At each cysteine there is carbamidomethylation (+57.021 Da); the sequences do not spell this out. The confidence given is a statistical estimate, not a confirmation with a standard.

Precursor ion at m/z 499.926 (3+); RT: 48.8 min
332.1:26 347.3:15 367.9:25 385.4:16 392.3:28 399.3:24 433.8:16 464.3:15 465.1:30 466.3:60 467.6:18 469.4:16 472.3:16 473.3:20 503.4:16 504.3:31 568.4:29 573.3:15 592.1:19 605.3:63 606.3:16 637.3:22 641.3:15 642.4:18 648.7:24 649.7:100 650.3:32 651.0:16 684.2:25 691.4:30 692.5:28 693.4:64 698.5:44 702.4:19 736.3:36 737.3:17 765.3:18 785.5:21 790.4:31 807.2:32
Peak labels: 605.3 (y5), 466.3 (y13^3), 736.3 (y6), 807.2 (y7), 650.3 (y12^2), 691.4 (b7), 392.3 (b4), 592.1 (b6), 737.3 (y6 M+1), 606.3 (y5 M+1)
ID: TPGK(+8.01)EAVAMESYAK(+8.01) (confident, 99%)
Molecular formula: C52[13C]12H104N12[15N]4O22S
Backbone bonds with an ion: 7 of 13
From protein: T-complex protein 1 subunit beta (CCT2, P78371)
Protein's organism: Homo sapiens
Neutral mass: 1496.756 Da

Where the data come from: The sample comes from Homo sapiens. Sample conditions: strain: RPE-1; material: cell lysate; extract: GFP nanotrap immunoprecipitation; silac channels: GFP (light), GFP-SNX3 (medium), GFP-SNX12 (heavy). Proteolytic enzyme: trypsin. Spectra were recorded on LTQ Orbitrap Velos using CID fragmentation. MS2 resolution: low (0.5 m/z tolerance).